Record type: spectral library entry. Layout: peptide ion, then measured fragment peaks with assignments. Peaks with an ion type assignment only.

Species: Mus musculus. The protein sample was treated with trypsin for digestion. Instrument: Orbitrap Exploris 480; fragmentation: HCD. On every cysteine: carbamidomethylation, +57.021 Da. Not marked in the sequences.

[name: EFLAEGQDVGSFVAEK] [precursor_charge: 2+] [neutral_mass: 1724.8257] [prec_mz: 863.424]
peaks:
(1136.560, 999) (y11)
(277.119, 804) (b2)
(737.384, 602) (y7)
(1265.601, 559) (y12)
(1336.646, 529) (y13)
(372.193, 403) (b3-18)
(249.124, 400) (a2)
(390.203, 364) (b3)
(951.481, 347) (y9)
(347.193, 262) (y3)
(201.088, 216) (internal AE)
(1079.542, 178) (y10)
(443.228, 168) (b4-18)
(147.113, 165) (y1)
(259.108, 139) (b2-18)
(461.238, 136) (b4)
(185.128, 130) (internal LA)
(120.081, 124) (Imm-F)
(1449.717, 117) (y14)
(129.102, 100) (y1-18)
(680.362, 97) (y6)
(1119.534, 97) (y11-17)
(314.171, 96) (internal LAE)
(276.157, 95) (y2)
(593.325, 82) (y5)
(1062.517, 78) (y10-17)
(130.086, 77) (y1-17)
(590.282, 70) (b5)
(157.133, 69) (internal LA-28)
(446.259, 67) (y4)
(391.201, 67) (internal VGSF)
(540.278, 63) (y10^2+)
//
Confidence: secure

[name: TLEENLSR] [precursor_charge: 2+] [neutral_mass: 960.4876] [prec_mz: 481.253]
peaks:
(618.321, 999) (y5)
(747.364, 892) (y6)
(187.144, 840) (a2)
(215.139, 252) (b2)
(262.152, 203) (y2)
(175.119, 154) (y1)
(489.278, 72) (y4)
(729.354, 68) (y6-18)
//
Confidence: secure

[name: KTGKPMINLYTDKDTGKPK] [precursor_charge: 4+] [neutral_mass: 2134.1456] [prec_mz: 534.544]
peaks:
(129.102, 999) (y1-18)
(530.536, 292) (parent-17^4+ isotope)
(530.283, 264) (parent-17^4+)
(860.952, 242) (y15^2+)
(136.076, 223) (Imm-Y)
(244.166, 222) (y2)
(669.694, 181) (y18^3+)
(645.357, 165) (y6)
(147.113, 159) (y1)
(690.366, 113) (y12^2+)
(576.801, 104) (y10^2+)
(633.344, 90) (y11^2+)
(530.046, 87) (parent-18^4+)
(226.155, 75) (y2-18)
(746.911, 73) (y13^2+)
(130.087, 68) (y1-17)
(495.268, 68) (y9^2+)
(681.852, 64) (b12^2+)
(387.230, 62) (y7^2+)
(989.527, 54) (y9)
(663.687, 52) (b18^3+)
(429.286, 49) (y4)
(427.234, 48) (b8-17^2+)
(852.444, 48) (y15-17^2+)
(287.171, 47) (b3)
//
Confidence: secure

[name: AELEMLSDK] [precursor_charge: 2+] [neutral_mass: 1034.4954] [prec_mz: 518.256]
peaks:
(835.423, 999) (y7)
(147.113, 960) (y1)
(173.092, 831) (a2)
(201.087, 792) (b2)
(722.339, 576) (y6)
(593.297, 438) (y5)
(129.102, 374) (y1-18)
(130.086, 342) (y1-17)
(349.172, 325) (y3)
(244.130, 203) (y2-18)
(462.257, 187) (y4)
(314.171, 149) (b3)
//
Confidence: secure